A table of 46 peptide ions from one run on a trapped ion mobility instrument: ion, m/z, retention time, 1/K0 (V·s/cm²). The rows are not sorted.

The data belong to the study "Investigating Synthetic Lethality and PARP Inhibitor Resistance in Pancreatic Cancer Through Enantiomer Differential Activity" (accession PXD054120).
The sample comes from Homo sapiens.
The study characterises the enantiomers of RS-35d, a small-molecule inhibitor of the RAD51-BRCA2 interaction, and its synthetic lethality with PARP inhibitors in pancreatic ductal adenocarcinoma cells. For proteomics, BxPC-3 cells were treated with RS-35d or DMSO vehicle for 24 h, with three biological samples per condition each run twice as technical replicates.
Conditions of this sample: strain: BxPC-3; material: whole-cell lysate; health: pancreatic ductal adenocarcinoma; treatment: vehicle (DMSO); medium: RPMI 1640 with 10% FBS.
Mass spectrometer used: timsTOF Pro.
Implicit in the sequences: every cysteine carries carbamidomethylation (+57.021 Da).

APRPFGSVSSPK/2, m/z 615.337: 18.5 min, 1/K0 0.965
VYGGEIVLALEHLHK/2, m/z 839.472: 41.6 min, 1/K0 1.179
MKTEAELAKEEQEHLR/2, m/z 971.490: 20.9 min, 1/K0 1.205
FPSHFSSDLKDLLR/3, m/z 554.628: 38.4 min, 1/K0 0.816
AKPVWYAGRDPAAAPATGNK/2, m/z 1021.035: 21.8 min, 1/K0 1.182
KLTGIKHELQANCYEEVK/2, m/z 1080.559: 21.7 min, 1/K0 1.197
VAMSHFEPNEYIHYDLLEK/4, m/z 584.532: 39.4 min, 1/K0 0.892
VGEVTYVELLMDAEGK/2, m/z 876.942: 58.7 min, 1/K0 1.107
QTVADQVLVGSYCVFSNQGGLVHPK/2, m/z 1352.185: 44.8 min, 1/K0 1.408
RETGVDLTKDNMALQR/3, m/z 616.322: 24.1 min, 1/K0 0.899
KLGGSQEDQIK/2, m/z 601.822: 13.1 min, 1/K0 0.917
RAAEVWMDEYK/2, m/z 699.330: 26.4 min, 1/K0 0.991
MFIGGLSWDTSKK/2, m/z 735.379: 37.0 min, 1/K0 1.082
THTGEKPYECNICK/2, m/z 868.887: 13.8 min, 1/K0 1.048
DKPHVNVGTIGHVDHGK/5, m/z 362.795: 15.8 min, 1/K0 0.748
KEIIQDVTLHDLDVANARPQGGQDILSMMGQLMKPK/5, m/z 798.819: 49.9 min, 1/K0 1.052
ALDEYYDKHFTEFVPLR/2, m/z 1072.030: 40.0 min, 1/K0 1.229
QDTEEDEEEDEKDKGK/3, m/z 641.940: 7.7 min, 1/K0 0.875
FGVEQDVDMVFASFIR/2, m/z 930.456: 58.9 min, 1/K0 1.114
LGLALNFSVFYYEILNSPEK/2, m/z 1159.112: 58.9 min, 1/K0 1.290
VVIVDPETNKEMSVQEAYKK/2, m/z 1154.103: 27.7 min, 1/K0 1.264
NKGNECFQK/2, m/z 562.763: 10.1 min, 1/K0 0.866
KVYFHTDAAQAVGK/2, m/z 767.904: 19.3 min, 1/K0 1.075
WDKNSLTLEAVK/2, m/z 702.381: 30.3 min, 1/K0 0.999
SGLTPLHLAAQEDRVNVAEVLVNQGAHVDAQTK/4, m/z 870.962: 40.6 min, 1/K0 1.112
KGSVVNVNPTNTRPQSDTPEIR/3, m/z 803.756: 23.3 min, 1/K0 0.956
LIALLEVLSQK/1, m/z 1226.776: 52.7 min, 1/K0 1.270
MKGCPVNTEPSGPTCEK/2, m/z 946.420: 16.9 min, 1/K0 1.103
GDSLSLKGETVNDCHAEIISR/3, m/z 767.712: 27.6 min, 1/K0 1.013
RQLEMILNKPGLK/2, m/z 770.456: 25.7 min, 1/K0 1.036
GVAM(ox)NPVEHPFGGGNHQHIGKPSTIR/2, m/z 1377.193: 22.7 min, 1/K0 1.300
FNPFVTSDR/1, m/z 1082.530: 31.0 min, 1/K0 1.264
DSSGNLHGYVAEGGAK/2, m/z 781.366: 19.2 min, 1/K0 1.029
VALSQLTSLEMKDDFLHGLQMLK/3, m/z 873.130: 51.9 min, 1/K0 1.114
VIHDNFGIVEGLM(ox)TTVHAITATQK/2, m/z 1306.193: 47.5 min, 1/K0 1.417
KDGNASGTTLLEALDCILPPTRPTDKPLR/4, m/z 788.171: 46.9 min, 1/K0 0.990
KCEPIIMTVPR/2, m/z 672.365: 27.4 min, 1/K0 0.969
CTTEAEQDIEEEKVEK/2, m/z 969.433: 21.0 min, 1/K0 1.127
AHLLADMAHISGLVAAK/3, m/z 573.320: 38.1 min, 1/K0 0.917
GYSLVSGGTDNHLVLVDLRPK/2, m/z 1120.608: 38.3 min, 1/K0 1.285
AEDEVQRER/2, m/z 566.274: 12.7 min, 1/K0 0.876
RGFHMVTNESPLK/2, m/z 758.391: 22.5 min, 1/K0 1.022
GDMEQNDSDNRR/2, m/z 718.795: 10.0 min, 1/K0 0.935
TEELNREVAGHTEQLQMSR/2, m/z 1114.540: 24.3 min, 1/K0 1.217
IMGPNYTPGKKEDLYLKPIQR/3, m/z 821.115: 28.3 min, 1/K0 1.000
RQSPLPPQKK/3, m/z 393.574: 10.0 min, 1/K0 0.715